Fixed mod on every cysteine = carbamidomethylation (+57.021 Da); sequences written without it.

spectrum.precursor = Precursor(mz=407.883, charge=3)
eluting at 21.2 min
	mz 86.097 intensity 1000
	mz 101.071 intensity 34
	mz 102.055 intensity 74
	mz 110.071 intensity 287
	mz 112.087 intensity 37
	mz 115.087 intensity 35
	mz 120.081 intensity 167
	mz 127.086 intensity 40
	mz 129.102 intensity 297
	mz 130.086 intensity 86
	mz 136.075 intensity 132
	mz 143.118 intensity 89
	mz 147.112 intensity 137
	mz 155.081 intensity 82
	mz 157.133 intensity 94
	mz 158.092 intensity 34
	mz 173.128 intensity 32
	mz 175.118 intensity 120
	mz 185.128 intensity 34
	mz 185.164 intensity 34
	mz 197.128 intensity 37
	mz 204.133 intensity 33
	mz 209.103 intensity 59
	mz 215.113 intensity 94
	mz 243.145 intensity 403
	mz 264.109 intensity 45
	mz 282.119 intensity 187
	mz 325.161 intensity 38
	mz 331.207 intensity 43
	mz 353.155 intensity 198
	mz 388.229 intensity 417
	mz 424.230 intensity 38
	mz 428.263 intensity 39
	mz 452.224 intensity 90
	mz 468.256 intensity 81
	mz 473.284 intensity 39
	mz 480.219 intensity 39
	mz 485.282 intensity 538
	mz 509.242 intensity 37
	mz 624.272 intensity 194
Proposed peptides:
#1 KPKMSMVESGK (90%)
PTMs: none
Elemental formula: C51H92N14O16S2
Precursor neutral mass: 1220.627 Da
Fragment assignments:
	mz 86.097 intensity 1000 <unknown>
	mz 101.071 intensity 34 <unknown>
	mz 102.055 intensity 74 <immonium E>
	mz 110.071 intensity 287 <unknown>
	mz 112.087 intensity 37 <unknown>
	mz 115.087 intensity 35 <unknown>
	mz 120.081 intensity 167 <unknown>
	mz 127.086 intensity 40 <unknown>
	mz 129.102 intensity 297 <y1-H2O>
	mz 130.086 intensity 86 <y1-NH3>
	mz 136.075 intensity 132 <unknown>
	mz 143.118 intensity 89 <unknown>
	mz 147.112 intensity 137 <y1>
	mz 155.081 intensity 82 <unknown>
	mz 157.133 intensity 94 <unknown>
	mz 158.092 intensity 34 <unknown>
	mz 173.128 intensity 32 <unknown>
	mz 175.118 intensity 120 <unknown>
	mz 185.128 intensity 34 <unknown>
	mz 185.164 intensity 34 <unknown>
	mz 197.128 intensity 37 <unknown>
	mz 204.133 intensity 33 <y2>
	mz 209.103 intensity 59 <unknown>
	mz 215.113 intensity 94 <unknown>
	mz 243.145 intensity 403 <b4++>
	mz 264.109 intensity 45 <unknown>
	mz 282.119 intensity 187 <unknown>
	mz 325.161 intensity 38 <unknown>
	mz 331.207 intensity 43 <unknown>
	mz 353.155 intensity 198 <unknown>
	mz 388.229 intensity 417 <unknown>
	mz 424.230 intensity 38 <unknown>
	mz 428.263 intensity 39 <unknown>
	mz 452.224 intensity 90 <unknown>
	mz 468.256 intensity 81 <b4-NH3>
	mz 473.284 intensity 39 <unknown>
	mz 480.219 intensity 39 <unknown>
	mz 485.282 intensity 538 <b4>
	mz 509.242 intensity 37 <unknown>
	mz 624.272 intensity 194 <unknown>

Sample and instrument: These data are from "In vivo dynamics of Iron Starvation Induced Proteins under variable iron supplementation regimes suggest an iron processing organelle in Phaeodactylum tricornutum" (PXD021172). This one is from Phaeodactylum tricornutum. Cleavage enzyme: trypsin. The measurements were made on Q Exactive Plus.